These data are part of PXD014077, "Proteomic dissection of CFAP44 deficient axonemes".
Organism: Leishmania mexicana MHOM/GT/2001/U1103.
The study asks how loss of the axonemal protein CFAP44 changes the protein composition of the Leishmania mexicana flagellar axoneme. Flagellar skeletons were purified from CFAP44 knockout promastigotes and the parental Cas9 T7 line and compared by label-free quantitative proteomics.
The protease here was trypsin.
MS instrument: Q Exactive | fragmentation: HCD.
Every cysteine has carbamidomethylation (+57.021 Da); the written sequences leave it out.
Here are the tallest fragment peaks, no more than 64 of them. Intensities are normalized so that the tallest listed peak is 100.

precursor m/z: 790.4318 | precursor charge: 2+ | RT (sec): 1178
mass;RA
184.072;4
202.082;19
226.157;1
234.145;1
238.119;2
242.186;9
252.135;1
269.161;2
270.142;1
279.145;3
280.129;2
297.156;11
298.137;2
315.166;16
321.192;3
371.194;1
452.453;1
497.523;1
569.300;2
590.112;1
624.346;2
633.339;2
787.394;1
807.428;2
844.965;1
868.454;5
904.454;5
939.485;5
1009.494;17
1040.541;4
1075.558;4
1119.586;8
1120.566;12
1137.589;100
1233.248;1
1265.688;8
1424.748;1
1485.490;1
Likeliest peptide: NSLKPTATVYRDSK - 0.90
Modified residues: none | Theoretical neutral mass: 1578.8366 Da | Precursor mass error: +7.9 ppm | Explained intensity: 80% | Backbone bonds with an ion: 7 of 13 | Taxon: Leishmania mexicana | Precursor neutral mass: 1578.849 Da | Order taken from the database: N1-S2, T8-D12, S13-K14
Peak annotations: b2-H2O at 184.072 | b2 at 202.082 | internal-KP at 226.157 | y2 at 234.145 | internal-LK at 242.186 | b3-H2O at 297.156 | b3-NH3 at 298.137 | b3 at 315.166 | internal-PTAT at 371.194 | y10 2+ at 569.300 | y11 2+ at 633.339 | y7 at 868.454 | y8 at 939.485 | y9 at 1040.541 | y10-H2O at 1119.586 | y10-NH3 at 1120.566 | y10 at 1137.589 | y11 at 1265.688